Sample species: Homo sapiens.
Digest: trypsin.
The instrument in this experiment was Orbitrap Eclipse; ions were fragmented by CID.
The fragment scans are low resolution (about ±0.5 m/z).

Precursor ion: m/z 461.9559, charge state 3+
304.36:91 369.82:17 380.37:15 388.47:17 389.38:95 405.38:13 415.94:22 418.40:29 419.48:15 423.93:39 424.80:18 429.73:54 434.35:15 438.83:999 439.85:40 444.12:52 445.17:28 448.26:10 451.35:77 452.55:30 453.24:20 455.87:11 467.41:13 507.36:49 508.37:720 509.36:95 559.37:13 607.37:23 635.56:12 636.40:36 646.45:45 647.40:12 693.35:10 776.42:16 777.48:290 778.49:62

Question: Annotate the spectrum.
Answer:
* 304.36 = y3++
* 389.38 = b4++
* 438.83 = b5++
* 451.35 = y1
* 508.37 = y2
* 509.36 = y2 isotope
* 607.37 = y3
* 646.45 = b3
* 647.40 = b3 isotope
* 777.48 = b4
* 778.49 = b4 isotope

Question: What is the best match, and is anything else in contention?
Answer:
* [+304.2071]-LLDMVGK[+304.2071]	near certain

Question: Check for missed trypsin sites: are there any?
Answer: None were missed.

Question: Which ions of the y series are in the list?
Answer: y1, y2 and y3.

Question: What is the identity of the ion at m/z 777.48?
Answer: Assignment for m/z 777.48: b4, i.e. the first 4 residues (LLDM), charge 1+.

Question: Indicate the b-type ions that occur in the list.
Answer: b3, b4 and b5.